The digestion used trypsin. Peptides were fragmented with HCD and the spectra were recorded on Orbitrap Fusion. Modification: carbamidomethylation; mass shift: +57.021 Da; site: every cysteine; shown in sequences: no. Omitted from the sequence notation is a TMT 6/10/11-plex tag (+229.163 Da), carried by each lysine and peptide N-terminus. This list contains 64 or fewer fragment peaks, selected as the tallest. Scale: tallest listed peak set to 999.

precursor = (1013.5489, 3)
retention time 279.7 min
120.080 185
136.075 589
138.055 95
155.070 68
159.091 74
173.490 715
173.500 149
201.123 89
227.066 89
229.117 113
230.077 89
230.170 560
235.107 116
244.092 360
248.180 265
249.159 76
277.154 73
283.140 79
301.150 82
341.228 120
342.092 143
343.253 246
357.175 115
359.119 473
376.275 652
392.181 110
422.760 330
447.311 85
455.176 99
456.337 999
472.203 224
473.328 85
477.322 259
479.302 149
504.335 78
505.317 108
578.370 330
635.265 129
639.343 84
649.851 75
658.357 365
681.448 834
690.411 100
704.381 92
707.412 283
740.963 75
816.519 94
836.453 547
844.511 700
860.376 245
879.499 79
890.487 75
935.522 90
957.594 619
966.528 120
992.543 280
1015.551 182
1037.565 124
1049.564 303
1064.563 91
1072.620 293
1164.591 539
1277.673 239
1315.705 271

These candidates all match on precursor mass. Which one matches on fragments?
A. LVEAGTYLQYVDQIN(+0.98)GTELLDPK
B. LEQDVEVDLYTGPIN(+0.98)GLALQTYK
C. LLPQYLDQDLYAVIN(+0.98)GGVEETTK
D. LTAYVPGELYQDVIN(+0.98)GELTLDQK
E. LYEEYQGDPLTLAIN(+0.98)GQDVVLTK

Result: C, LLPQYLDQDLYAVIN(+0.98)GGVEETTK. Ion types: b and y; matched: 4 for A, 2 for B, 18 for C, 3 for D and 4 for E.

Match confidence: almost certain, 99%
Identified fragments: 136.075: imm(Y), 201.123: LD-CO internal, 229.117: LD internal, 230.077: N(+0.98)GG internal, 230.170: tag ion, 235.107: YA internal, 244.092: DQ internal, 249.159: YL-CO internal, 277.154: YL internal, 343.253: b1, 357.175: LDQ internal, 359.119: DQD internal, 376.275: y1, 392.181: YLD internal, 456.337: b2, 472.203: LDQD internal, 477.322: y2, 578.370: y3, 639.343: y10++, 681.448: b4, 707.412: y4, 816.519: a5, 836.453: y5, 844.511: b5, 935.522: y6, 957.594: b6, 992.543: y7, 1049.564: y8, 1072.620: b7, 1164.591: y9, 1277.673: y10, 1315.705: b9